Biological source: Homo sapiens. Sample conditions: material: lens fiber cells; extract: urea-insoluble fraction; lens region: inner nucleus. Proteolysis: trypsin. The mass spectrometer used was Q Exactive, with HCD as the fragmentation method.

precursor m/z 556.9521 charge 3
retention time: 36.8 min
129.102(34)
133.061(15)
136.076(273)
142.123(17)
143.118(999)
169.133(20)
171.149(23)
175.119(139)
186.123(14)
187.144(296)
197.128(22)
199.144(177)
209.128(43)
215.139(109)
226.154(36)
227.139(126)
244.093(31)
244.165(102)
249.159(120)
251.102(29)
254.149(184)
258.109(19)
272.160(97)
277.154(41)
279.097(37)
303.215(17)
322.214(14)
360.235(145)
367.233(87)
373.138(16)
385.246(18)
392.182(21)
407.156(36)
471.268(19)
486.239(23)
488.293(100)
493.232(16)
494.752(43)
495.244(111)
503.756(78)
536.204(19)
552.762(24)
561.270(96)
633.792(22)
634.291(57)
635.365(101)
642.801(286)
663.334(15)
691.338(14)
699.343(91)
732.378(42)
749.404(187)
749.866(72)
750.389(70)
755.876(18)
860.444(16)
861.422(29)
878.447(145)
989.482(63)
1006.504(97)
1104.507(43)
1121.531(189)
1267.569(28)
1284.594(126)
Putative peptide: [+57.0215]-ITIYDQENFQGKR
Confidence: 0.85
Precursor mass error: +4.6 ppm | Bonds covered: 12 of 12 | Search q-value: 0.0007 | Taxon: Homo sapiens
Ion assignments: 175.12 [y1], 303.22 [y2], 360.24 [y3], 488.29 [y4], 635.37 [y5], 749.40 [y6], 878.45 [y7], 1006.50 [y8], 503.76 [y8(2+)], 1121.53 [y9], 561.27 [y9(2+)], 1284.59 [y10], 642.80 [y10(2+)], 699.34 [y11(2+)], 749.87 [y12(2+)], 272.16 [b2], 385.25 [b3], 663.33 [b5], 471.27 [y4-NH3], 732.38 [y6-NH3], 860.44 [y7-H2O], 861.42 [y7-NH3], 989.48 [y8-NH3], 494.75 [y8-H2O(2+)], 495.24 [y8-NH3(2+)], 1104.51 [y9-NH3], 552.76 [y9-NH3(2+)], 1267.57 [y10-NH3], 633.79 [y10-H2O(2+)], 634.29 [y10-NH3(2+)], 254.15 [b2-H2O], 367.23 [b3-H2O], 143.12 [a1], 244.17 [a2], 186.12 [internal-GK], 187.14 [internal-TI-CO], 197.13 [internal-TI-H2O], 215.14 [internal-TI], 244.09 [internal-DQ], 249.16 [internal-IY-CO], 251.10 [internal-YD-CO], 258.11 [internal-QE], 277.15 [internal-IY], 279.10 [internal-YD], 392.18 [internal-IYD], 407.16 [internal-YDQ], 493.23 [internal-TIYD], 136.08 [immonium Y]